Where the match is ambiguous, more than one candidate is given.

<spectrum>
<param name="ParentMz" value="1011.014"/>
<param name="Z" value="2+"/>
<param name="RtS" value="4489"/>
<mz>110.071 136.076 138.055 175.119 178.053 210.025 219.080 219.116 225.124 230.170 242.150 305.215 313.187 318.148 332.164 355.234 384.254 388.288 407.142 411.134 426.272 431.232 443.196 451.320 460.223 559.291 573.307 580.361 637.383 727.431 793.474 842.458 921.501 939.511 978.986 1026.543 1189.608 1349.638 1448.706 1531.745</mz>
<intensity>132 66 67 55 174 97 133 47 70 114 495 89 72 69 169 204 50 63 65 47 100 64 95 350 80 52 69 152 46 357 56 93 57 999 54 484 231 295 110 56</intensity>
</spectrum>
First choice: IQLAM(+15.99)VC(+57.02)YSPDFEK(+304.21)
Reliability: 90%
Modified residues: oxidation on M5, carbamidomethylation on C7 and a TMTpro tag on K14 | Matched intensity: 82% | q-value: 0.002 | Protein: Glutathione S-transferase Mu 2 (Gstm2, P15626) | Position in protein: 109-122 | Taxon: Mus musculus | Precursor neutral mass: 2020.013 Da
Fragment annotation: y5 (939.511), b2 (242.150), y6 (1026.543), y3 (727.431), y1 (451.320), y8 (1349.638), y7 (1189.608), b3 (355.234), internal-LAM(+15.99) (332.164), y2 (580.361), internal-AM(+15.99) (219.080), y9 (1448.706), b4 (426.272), y4 (842.458), whole tag (305.215), internal-QLAM(+15.99) (460.223), internal-QLA (313.187), b2-NH3 (225.124), b5 (573.307), internal-AM(+15.99)V (318.148), immonium Y (136.076), internal-M(+15.99)VC(+57.02) (407.142), internal-LAM(+15.99)V (431.232), y5-H2O (921.501), y10-CH4SO (1531.745), internal-C(+57.02)YS (411.134)

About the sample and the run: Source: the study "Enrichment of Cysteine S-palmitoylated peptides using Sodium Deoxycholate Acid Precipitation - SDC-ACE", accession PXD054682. Organisms in this study: Acyrthosiphon pisum and Mus musculus. Sample conditions: material: tissue membrane protein fraction (pooled TMT mix of six tissues); tmt channels: kidney, heart, brain, liver, brown adipose tissue, white adipose tissue (2 replicates each), tissue mixture; extract: SDC-ACE enriched de-palmitoylated peptides; method: TMTpro labelling, high pH RP fractionation, Orbitrap Exploris 480, HCD; fraction: high pH fraction 05. Digestion protease: trypsin. Tandem mass spectra were obtained by HCD.